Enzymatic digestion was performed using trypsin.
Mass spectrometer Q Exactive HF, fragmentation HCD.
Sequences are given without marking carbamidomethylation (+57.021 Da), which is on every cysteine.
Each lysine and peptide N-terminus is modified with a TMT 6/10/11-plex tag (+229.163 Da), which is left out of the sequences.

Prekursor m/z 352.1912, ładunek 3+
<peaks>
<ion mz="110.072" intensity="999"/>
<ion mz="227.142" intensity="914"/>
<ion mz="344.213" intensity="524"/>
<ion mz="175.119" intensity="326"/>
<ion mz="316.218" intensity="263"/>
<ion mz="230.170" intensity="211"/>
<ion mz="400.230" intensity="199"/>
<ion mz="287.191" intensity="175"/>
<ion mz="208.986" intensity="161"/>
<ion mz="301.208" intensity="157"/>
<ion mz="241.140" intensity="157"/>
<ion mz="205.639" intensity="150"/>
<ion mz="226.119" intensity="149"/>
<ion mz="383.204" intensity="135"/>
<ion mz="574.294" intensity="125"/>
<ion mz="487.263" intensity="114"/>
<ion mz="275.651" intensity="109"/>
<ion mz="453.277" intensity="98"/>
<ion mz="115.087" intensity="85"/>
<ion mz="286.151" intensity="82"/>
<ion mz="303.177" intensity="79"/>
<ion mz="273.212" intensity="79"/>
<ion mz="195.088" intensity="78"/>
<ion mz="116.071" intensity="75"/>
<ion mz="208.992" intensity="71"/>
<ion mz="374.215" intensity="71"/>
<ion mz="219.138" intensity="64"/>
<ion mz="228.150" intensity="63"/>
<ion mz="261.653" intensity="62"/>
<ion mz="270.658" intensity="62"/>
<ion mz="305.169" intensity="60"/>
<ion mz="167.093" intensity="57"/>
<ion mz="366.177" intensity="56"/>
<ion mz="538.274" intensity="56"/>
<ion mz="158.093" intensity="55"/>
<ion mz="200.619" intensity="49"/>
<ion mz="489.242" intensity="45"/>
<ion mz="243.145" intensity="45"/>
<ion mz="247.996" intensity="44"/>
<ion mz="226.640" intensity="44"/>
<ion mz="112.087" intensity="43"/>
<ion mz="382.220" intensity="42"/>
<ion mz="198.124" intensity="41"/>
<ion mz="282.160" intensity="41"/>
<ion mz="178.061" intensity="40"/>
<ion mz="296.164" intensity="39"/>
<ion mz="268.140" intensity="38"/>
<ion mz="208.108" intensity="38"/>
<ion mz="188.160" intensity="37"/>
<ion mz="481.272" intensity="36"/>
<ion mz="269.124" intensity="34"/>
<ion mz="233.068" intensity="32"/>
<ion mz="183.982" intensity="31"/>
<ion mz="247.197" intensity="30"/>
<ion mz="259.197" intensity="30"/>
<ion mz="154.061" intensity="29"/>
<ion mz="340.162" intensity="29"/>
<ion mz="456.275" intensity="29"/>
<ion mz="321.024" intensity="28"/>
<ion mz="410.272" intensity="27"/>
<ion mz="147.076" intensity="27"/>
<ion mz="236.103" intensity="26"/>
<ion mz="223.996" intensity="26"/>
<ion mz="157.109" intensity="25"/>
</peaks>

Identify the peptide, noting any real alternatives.
GGHSSPQR (high)

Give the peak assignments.
175.119 (y1), 303.177 (y2), 400.230 (y3), 200.619 (y3^2), 487.263 (y4), 574.294 (y5), 287.191 (b1), 344.213 (b2), 481.272 (b3), 241.140 (b3^2), 157.109 (y1-H2O), 158.093 (y1-NH3), 286.151 (y2-NH3), 382.220 (y3-H2O), 383.204 (y3-NH3), 275.651 (b4-H2O^2), 259.197 (a1), 316.218 (a2), 453.277 (a3), 167.093 (internal-GH-CO), 195.088 (internal-GH), 198.124 (internal-PQ-CO), 226.119 (internal-PQ), 110.072 (immonium H), 112.087 (immonium R-NH3), 230.170 (intact tag)